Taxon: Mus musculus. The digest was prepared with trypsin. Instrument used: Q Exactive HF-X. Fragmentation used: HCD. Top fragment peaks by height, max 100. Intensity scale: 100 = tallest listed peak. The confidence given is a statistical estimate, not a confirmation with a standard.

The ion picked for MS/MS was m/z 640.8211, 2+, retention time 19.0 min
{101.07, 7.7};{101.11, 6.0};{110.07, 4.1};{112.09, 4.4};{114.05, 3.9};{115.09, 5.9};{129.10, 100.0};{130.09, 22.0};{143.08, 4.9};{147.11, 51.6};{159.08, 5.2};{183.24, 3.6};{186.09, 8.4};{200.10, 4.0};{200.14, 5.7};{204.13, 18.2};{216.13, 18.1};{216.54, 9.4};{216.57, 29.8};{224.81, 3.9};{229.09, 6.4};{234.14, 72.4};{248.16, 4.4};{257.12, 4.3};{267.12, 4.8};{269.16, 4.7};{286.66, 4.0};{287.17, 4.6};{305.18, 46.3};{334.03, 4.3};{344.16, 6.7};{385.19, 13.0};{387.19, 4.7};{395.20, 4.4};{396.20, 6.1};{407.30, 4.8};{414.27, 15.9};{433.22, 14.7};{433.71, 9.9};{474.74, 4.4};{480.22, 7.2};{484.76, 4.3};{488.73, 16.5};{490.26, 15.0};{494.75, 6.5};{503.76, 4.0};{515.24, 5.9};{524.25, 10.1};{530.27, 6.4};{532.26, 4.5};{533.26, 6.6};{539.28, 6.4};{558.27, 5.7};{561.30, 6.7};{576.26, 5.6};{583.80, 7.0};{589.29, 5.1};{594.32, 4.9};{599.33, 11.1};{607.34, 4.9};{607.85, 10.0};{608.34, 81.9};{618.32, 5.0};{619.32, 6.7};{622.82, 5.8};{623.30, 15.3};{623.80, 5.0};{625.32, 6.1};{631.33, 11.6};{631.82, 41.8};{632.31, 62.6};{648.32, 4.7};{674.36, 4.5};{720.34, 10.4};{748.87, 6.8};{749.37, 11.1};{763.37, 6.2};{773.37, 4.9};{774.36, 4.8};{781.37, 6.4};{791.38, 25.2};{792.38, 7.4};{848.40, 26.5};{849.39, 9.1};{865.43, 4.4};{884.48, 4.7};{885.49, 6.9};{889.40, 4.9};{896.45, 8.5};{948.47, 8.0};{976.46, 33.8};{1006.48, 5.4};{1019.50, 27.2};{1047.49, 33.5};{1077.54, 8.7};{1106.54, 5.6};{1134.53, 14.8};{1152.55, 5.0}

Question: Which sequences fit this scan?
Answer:
- NNRFTSAGQASK, 0.99

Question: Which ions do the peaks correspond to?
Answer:
| m/z | ion |
|---|---|
| 147.11 | y1 |
| 234.14 | y2 |
| 305.18 | y3 |
| 490.26 | y5 |
| 561.30 | y6 |
| 896.45 | y9 |
| 583.80 | y11++ |
| 229.09 | b2 |
| 385.19 | b3 |
| 532.26 | b4 |
| 720.34 | b6 |
| 791.38 | b7 |
| 396.20 | b7++ |
| 848.40 | b8 |
| 976.46 | b9 |
| 488.73 | b9++ |
| 1047.49 | b10 |
| 524.25 | b10++ |
| 1134.53 | b11 |
| 129.10 | y1-H2O |
| 130.09 | y1-NH3 |
| 216.13 | y2-H2O |
| 287.17 | y3-H2O |
| 773.37 | b7-H2O |
| 774.36 | b7-NH3 |
| 387.19 | b7-H2O++ |
| 480.22 | b9-NH3++ |
| 948.47 | a9 |
| 1019.50 | a10 |
| 1106.54 | a11 |
| 631.82 | p-H2O++ |
| 632.31 | p-NH3++ |
| 159.08 | int. SA |
| 186.09 | int. GQ |
| 200.10 | int. QA |
| 257.12 | int. AGQ |
| 344.16 | int. SAGQ |
| 101.07 | imm Q |
| 101.11 | imm K |
| 112.09 | imm R-NH3 |

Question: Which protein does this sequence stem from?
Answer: Heterogeneous nuclear ribonucleoprotein L-like (Hnrnpll, Q921F4), residues 484 to 495.